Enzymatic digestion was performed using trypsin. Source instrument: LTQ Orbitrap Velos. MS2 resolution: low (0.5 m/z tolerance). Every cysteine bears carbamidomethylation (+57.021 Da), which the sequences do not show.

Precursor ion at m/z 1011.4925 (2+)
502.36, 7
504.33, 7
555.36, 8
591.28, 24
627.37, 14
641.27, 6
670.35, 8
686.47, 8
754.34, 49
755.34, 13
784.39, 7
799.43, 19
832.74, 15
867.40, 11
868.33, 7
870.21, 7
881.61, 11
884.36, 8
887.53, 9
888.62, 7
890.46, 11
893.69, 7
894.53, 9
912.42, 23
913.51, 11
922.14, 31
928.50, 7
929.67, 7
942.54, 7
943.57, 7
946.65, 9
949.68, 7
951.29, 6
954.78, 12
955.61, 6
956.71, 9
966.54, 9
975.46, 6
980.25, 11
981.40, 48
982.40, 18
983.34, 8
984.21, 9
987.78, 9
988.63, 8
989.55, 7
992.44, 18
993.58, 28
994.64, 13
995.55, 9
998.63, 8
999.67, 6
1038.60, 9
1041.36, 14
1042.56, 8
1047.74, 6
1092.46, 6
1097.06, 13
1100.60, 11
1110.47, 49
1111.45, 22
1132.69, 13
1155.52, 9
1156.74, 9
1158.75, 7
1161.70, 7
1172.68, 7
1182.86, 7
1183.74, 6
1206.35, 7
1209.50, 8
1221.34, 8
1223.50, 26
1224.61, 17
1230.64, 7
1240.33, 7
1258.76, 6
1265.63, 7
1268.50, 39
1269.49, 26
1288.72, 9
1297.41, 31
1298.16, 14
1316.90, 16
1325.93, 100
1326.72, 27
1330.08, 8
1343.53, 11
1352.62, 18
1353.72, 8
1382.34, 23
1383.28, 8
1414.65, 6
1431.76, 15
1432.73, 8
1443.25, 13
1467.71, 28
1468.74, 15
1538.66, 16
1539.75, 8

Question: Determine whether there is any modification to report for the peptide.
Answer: No, none to report.

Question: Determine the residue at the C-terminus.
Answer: Lysine, i.e. K.

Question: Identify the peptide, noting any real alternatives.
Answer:
  IEQLADEIENIYSDLEK: 0.99

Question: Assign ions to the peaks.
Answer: 504.33 -> y4, 555.36 -> b5, 591.28 -> y5, 670.35 -> b6, 754.34 -> y6, 755.34 -> y6 iso1, 799.43 -> b7, 867.40 -> y7, 868.33 -> y7 iso1, 890.46 -> y15 2+, 912.42 -> b8, 913.51 -> b8 iso1, 981.40 -> y8, 982.40 -> y8 iso1, 1041.36 -> b9, 1042.56 -> b9 iso1, 1092.46 -> y9-H2O, 1110.47 -> y9, 1111.45 -> y9 iso1, 1155.52 -> b10, 1223.50 -> y10, 1224.61 -> y10 iso1, 1268.50 -> b11, 1269.49 -> b11 iso1, 1352.62 -> y11, 1353.72 -> y11 iso1, 1414.65 -> b12-NH3, 1431.76 -> b12, 1432.73 -> b12 iso1, 1467.71 -> y12, 1468.74 -> y12 iso1, 1538.66 -> y13, 1539.75 -> y13 iso1

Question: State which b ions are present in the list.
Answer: b5, b6, b7, b8, b9, b10, b11 and b12.